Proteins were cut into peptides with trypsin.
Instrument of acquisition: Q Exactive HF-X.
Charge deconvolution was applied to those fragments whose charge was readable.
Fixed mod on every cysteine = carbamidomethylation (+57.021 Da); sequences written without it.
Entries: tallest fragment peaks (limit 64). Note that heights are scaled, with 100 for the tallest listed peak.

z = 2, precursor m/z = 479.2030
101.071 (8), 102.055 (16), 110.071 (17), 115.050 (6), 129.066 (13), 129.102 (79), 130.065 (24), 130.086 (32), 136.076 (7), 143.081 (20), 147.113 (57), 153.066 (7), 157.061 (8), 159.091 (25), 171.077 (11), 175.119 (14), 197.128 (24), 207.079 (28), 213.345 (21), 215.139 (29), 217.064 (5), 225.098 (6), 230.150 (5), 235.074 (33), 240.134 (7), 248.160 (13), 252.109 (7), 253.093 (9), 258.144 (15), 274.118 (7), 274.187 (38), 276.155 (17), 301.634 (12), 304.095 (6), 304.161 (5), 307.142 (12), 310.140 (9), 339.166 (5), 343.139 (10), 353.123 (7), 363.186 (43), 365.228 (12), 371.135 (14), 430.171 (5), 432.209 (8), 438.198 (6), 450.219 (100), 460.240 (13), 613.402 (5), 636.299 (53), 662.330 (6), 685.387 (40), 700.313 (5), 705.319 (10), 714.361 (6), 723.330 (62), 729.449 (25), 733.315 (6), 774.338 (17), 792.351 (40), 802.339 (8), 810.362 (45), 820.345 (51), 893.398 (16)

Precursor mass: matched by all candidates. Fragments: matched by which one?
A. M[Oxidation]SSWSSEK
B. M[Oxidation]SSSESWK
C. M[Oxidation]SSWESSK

Option A: M[Oxidation]SSWSSEK. Ion types: b and y; matched: 8 for A, 5 for B and 6 for C.

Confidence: 0.99
Matched peaks:
mz,ion
147.113,y1
276.155,y2
363.186,y3
450.219,y4
636.299,y5
723.330,y6
810.362,y7
235.074,b2
129.102,y1-H2O
130.086,y1-NH3
258.144,y2-H2O
432.209,y4-H2O
310.140,y5-NH3^2
705.319,y6-H2O
792.351,y7-H2O
171.077,b2-CH4SO
217.064,b2-H2O
304.095,b3-H2O
207.079,a2
274.118,internal-SW
102.055,imm E
159.091,imm W